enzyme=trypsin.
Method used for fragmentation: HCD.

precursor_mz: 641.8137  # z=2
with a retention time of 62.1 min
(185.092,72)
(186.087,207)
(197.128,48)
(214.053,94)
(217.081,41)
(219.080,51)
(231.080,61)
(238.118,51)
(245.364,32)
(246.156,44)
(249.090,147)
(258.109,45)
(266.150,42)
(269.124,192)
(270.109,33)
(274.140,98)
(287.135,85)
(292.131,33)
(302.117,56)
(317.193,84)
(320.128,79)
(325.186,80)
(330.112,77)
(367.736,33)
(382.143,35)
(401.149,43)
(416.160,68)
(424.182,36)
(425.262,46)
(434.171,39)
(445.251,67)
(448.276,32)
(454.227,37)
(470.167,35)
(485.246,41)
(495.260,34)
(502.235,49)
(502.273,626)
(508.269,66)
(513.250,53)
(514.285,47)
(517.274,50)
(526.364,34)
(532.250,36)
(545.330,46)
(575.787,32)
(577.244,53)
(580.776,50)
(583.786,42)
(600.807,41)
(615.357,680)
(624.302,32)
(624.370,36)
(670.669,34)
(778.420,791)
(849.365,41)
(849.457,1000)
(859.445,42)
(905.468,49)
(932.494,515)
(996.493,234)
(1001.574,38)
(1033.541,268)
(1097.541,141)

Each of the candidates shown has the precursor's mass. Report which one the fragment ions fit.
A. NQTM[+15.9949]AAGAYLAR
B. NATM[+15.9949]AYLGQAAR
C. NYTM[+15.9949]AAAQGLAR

B - NATM[+15.9949]AYLGQAAR. Matched b and y ion counts: 1 for A, 12 for B and 2 for C.

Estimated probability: 0.99
Fragment annotation:
mz,ion
849.457,y8
778.420,y7
615.357,y6
502.273,y5
932.494,y9-CH4SO
1033.541,y10-CH4SO
996.493,y9
186.087,b2
269.124,b3-H2O
249.090,internal TM[+15.9949]
1097.541,y10
287.135,b3
317.193,y3
320.128,internal ATM[+15.9949]
416.160,b4-H2O
445.251,y4
231.080,internal TM[+15.9949]-H2O
302.117,internal ATM[+15.9949]-H2O
219.080,internal M[+15.9949]A
246.156,y2
485.246,y5-NH3
434.171,b4
382.143,internal M[+15.9949]AY
270.109,b3-NH3
575.787,y11-H2O++